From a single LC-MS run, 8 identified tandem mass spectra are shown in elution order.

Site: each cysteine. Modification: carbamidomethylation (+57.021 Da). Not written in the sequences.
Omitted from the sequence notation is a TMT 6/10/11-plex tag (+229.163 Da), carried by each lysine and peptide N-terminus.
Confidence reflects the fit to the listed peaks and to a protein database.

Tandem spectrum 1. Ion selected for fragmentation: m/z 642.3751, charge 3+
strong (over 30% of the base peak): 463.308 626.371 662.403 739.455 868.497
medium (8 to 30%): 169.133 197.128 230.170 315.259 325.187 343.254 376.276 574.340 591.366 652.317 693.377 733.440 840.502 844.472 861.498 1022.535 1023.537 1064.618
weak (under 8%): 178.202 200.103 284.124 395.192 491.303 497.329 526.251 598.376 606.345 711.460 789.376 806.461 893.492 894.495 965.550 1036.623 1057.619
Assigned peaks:
  376.276 y1+
  463.308 y2+
  591.366 y3+
  662.403 y4+
  733.440 y5+
  861.498 y6+
  1057.619 y8+
  343.254 b1+
  497.329 b3+
  626.371 b4+
  739.455 b5+
  868.497 b6+
  965.550 b7+
  1064.618 b8+
  574.340 y3-NH3+
  844.472 y6-NH3+
  315.259 a1+
  598.376 a4+
  711.460 a5+
  840.502 a6+
  1036.623 a8+
  169.133 int. PV-CO
  197.128 int. PV
  200.103 int. QA
  284.124 int. PGE
  325.187 int. PVQ
  526.251 int. PGELE
  230.170 intact tag
Candidate: LPGELEPVQAAQSK, probability 99%
Modified residues: only the fixed ones | Calculated mass: 1924.1035 Da | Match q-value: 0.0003 | Neutral mass: 1924.103 Da

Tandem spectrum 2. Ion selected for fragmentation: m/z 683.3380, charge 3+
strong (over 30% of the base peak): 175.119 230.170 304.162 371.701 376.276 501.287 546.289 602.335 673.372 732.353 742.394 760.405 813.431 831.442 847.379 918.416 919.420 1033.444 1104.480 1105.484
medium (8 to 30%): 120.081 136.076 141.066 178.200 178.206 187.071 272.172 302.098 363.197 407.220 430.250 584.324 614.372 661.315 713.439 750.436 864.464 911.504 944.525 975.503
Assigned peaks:
  175.119 y1+
  304.162 y2+
  546.289 y4+
  661.315 y5+
  732.353 y6+
  847.379 y7+
  918.416 y8+
  1033.444 y9+
  1104.480 y10+
  430.250 b2+
  501.287 b3+
  602.335 b4+
  673.372 b5+
  760.405 b6+
  831.442 b7+
  944.525 b8+
  584.324 b4-H2O+
  742.394 b6-H2O+
  813.431 b7-H2O+
  187.071 int. AD
  302.098 int. DAD
  230.170 intact tag
  919.420 y8+ isotope
Candidate: AEATASALADADADLEER, probability 99%
Modified residues: only the fixed ones | Calculated mass: 2046.9908 Da | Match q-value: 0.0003 | Neutral mass: 2046.992 Da

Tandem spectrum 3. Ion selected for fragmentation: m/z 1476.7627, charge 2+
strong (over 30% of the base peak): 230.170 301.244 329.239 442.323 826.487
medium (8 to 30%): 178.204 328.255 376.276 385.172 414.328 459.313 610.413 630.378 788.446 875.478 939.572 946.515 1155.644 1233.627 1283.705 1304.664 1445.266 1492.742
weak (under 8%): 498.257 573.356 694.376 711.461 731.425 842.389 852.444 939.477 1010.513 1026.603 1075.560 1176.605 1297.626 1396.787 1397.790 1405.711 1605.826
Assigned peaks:
  376.276 y1+
  694.376 y4+
  852.444 y6+
  939.477 y7+
  1010.513 y8+
  1297.626 y11+
  329.239 b1+
  442.323 b2+
  610.413 b4+
  711.461 b5+
  826.487 b6+
  939.572 b7+
  1026.603 b8+
  1155.644 b9+
  1283.705 b10+
  1396.787 b11+
  459.313 y2-CH4SO+
  573.356 y3-CH4SO+
  630.378 y4-CH4SO+
  731.425 y5-CH4SO+
  788.446 y6-CH4SO+
  875.478 y7-CH4SO+
  946.515 y8-CH4SO+
  1075.560 y9-CH4SO+
  1176.605 y10-CH4SO+
  1233.627 y11-CH4SO+
  1304.664 y12-CH4SO+
  1405.711 y13-CH4SO+
  1492.742 y14-CH4SO+
  1605.826 y15-CH4SO+
  301.244 a1+
  414.328 a2+
  385.172 int. PATD
  498.257 int. PATDL
  230.170 intact tag
  1397.790 b11+ isotope
Candidate: VIPATDLSEQISTAGTEASGTGNM[+15.9949]K, probability 99%
Modified residues: oxidation on M24 | Calculated mass: 2951.5163 Da | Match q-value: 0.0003 | Neutral mass: 2951.511 Da

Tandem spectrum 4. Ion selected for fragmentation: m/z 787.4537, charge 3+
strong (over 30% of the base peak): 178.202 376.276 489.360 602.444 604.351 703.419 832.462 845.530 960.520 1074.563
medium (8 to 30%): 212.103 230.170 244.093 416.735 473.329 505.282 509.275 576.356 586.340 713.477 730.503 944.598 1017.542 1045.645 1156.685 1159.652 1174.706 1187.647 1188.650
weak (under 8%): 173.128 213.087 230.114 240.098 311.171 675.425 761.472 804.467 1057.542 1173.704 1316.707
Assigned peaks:
  376.276 y1+
  489.360 y2+
  602.444 y3+
  730.503 y4+
  845.530 y5+
  944.598 y6+
  1045.645 y7+
  1173.704 y8+
  505.282 b3+
  604.351 b4+
  703.419 b5+
  832.462 b6+
  960.520 b7+
  1017.542 b8+
  1074.563 b9+
  1187.647 b10+
  713.477 y4-NH3+
  1156.685 y8-NH3+
  586.340 b4-H2O+
  1057.542 b9-NH3+
  576.356 a4+
  675.425 a5+
  804.467 a6+
  1159.652 a10+
  212.103 int. QT-H2O
  230.114 int. QT
  244.093 int. DQ
  230.170 intact tag
  1174.706 y8+ isotope
  1188.650 b10+ isotope
Candidate: STSVVEQGGIQTVDQLIK, probability 99%
Modified residues: only the fixed ones | Calculated mass: 2359.3364 Da | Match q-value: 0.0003 | Neutral mass: 2359.339 Da

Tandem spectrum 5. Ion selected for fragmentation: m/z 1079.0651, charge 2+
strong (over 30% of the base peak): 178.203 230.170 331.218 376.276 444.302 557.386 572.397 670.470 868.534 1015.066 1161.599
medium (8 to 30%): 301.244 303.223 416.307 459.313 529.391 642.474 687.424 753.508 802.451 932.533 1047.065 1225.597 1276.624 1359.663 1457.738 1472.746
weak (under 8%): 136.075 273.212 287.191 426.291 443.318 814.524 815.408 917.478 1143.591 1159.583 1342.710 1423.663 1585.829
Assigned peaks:
  376.276 y1+
  1225.597 y8+
  331.218 b1+
  444.302 b2+
  557.386 b3+
  670.470 b4+
  932.533 b6+
  459.313 y2-CH4SO+
  572.397 y3-CH4SO+
  687.424 y4-CH4SO+
  802.451 y5-CH4SO+
  917.478 y6-CH4SO+
  1161.599 y8-CH4SO+
  1276.624 y9-CH4SO+
  1423.663 y10-CH4SO+
  426.291 b2-H2O+
  753.508 b5-CH4SO+
  868.534 b6-CH4SO+
  1342.710 b10-CH4SO+
  1457.738 b11-CH4SO+
  303.223 a1+
  416.307 a2+
  529.391 a3+
  642.474 a4+
  1047.065 precursor-CH4SO++
  230.170 intact tag
Candidate: TIILM[+15.9949]DPFDDDLM[+15.9949]K, probability 90%
Modified residues: oxidation on M5 and oxidation on M13 | Calculated mass: 2156.1151 Da | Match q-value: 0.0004 | Neutral mass: 2156.116 Da

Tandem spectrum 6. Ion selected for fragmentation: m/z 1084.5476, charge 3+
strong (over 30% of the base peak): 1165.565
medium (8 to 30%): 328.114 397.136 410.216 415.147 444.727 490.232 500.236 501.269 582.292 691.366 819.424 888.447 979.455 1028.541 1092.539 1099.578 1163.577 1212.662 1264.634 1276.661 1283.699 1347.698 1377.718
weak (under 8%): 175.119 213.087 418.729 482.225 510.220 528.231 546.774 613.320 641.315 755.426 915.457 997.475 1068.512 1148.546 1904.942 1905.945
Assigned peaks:
  175.119 y1+
  997.475 y8+
  1068.512 y9+
  1165.565 y10+
  1264.634 y11+
  1377.718 y12+
  1904.942 y17+
  691.366 b5+
  819.424 b6+
  979.455 b7+
  1092.539 b8+
  1163.577 b9+
  1276.661 b10+
  1347.698 b11+
  1148.546 y10-NH3+
  755.426 b6-CH4SO+
  915.457 b7-CH4SO+
  1028.541 b8-CH4SO+
  1099.578 b9-CH4SO+
  1212.662 b10-CH4SO+
  1283.699 b11-CH4SO+
  213.087 int. PD
  328.114 int. PDD
  415.147 int. PDDS
  528.231 int. PDDSL
  641.315 int. PDDSLL
  1905.945 y17+ isotope
Candidate: VTM[+15.9949]GGQCIALAPDDSLLVPAGTSYVWER, probability 99%
Modified residues: oxidation on M3 | Calculated mass: 3250.6205 Da | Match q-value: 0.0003 | Neutral mass: 3250.621 Da

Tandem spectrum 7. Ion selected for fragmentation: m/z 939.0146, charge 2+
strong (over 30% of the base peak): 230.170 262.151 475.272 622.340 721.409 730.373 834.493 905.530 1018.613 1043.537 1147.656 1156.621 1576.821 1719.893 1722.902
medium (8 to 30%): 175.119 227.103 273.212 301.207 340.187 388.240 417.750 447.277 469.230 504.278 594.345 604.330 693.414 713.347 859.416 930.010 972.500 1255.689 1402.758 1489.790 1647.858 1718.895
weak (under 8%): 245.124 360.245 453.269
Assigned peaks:
  175.119 y1+
  262.151 y2+
  504.278 y4+
  730.373 y6+
  859.416 y7+
  972.500 y8+
  1043.537 y9+
  1156.621 y10+
  1255.689 y11+
  1402.758 y12+
  1489.790 y13+
  1576.821 y14+
  301.207 b1+
  388.240 b2+
  475.272 b3+
  622.340 b4+
  721.409 b5+
  834.493 b6+
  905.530 b7+
  1018.613 b8+
  1147.656 b9+
  245.124 y2-NH3+
  713.347 y6-NH3+
  604.330 b4-H2O+
  273.212 a1+
  360.245 a2+
  447.277 a3+
  594.345 a4+
  693.414 a5+
  930.010 precursor-H2O++
  227.103 int. EP
  340.187 int. LEP
  469.230 int. LEPE
  230.170 intact tag
Candidate: ASSFVLALEPELESR, probability 99%
Modified residues: only the fixed ones | Calculated mass: 1876.0145 Da | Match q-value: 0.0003 | Neutral mass: 1876.015 Da

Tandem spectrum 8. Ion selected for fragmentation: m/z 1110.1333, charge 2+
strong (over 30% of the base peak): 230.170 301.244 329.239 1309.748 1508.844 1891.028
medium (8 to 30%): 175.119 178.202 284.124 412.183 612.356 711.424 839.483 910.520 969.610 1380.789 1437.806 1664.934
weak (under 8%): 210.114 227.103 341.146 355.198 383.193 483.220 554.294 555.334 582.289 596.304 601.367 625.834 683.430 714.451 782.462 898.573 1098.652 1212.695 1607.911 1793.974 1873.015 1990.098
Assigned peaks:
  175.119 y1+
  601.367 y5+
  714.451 y6+
  898.573 y8+
  969.610 y9+
  1098.652 y10+
  1212.695 y11+
  1309.748 y12+
  1380.789 y13+
  1437.806 y14+
  1508.844 y15+
  1607.911 y16+
  1664.934 y17+
  1793.974 y18+
  1891.028 y19+
  329.239 b1+
  555.334 b3+
  612.356 b4+
  711.424 b5+
  782.462 b6+
  839.483 b7+
  910.520 b8+
  1873.015 y19-H2O+
  301.244 a1+
  683.430 a5+
  227.103 int. PE
  284.124 int. PEG
  341.146 int. PNE
  383.193 int. PEGV
  412.183 int. APNE
  483.220 int. PNEAA
  596.304 int. PNEAAL
  230.170 intact tag
Candidate: VPEGVAGAPNEAALLALIER, probability 99%
Modified residues: only the fixed ones | Calculated mass: 2218.2524 Da | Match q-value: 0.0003 | Neutral mass: 2218.252 Da

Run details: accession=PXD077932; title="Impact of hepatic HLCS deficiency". Sampled organism(s): Mus musculus. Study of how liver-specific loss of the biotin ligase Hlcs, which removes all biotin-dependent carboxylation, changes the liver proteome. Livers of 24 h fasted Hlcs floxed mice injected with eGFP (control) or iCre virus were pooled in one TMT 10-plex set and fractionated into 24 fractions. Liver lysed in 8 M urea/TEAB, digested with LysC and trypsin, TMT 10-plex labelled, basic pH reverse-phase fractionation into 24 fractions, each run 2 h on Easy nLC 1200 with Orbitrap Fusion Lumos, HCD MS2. The sample: run type: fraction series; material: liver; genotype: Hlcs floxed; time: 24 h fasted; tmt mix: eGFP-injected control and iCre-injected Hlcs liver knockout; fraction: 3. Cleavage enzyme: trypsin. Instrument: Orbitrap Fusion Lumos; fragmentation: HCD.